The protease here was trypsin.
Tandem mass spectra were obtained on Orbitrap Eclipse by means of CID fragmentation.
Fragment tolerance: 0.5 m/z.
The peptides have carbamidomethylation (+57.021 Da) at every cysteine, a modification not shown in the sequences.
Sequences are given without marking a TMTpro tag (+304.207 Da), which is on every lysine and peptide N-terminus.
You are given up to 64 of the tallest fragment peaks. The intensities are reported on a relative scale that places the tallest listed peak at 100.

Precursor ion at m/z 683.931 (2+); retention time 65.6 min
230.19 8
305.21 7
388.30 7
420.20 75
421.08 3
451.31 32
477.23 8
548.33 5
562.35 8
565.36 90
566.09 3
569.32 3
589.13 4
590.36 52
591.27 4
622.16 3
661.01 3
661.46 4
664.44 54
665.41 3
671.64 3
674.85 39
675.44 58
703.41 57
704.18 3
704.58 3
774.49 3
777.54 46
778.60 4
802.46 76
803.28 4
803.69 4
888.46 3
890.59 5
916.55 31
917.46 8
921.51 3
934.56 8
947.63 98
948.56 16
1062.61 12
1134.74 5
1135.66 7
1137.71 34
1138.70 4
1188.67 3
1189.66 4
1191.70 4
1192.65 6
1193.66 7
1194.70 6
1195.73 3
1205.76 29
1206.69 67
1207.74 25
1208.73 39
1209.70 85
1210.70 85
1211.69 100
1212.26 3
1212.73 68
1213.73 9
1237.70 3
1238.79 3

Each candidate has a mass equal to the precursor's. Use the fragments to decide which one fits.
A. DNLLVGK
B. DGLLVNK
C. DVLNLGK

DGLLVNK, listed as B. b and y ions matched: 4 for A, 12 for B and 4 for C.

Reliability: 99%
Fragment annotation:
y6: 947.63
y2: 565.36
b5: 802.46
b1: 420.20
b4: 703.41
y3: 664.44
b3: 590.36
y4: 777.54
precursor-H2O++: 674.85
y1: 451.31
b6: 916.55
y6 13C: 948.56
b2: 477.23
b6 13C: 917.46
a3: 562.35
y5: 890.59
y2-NH3: 548.33
b5 13C: 803.28
b3 13C: 591.27
y4 13C: 778.60
y3 13C: 665.41
a5: 774.49
b1 13C: 421.08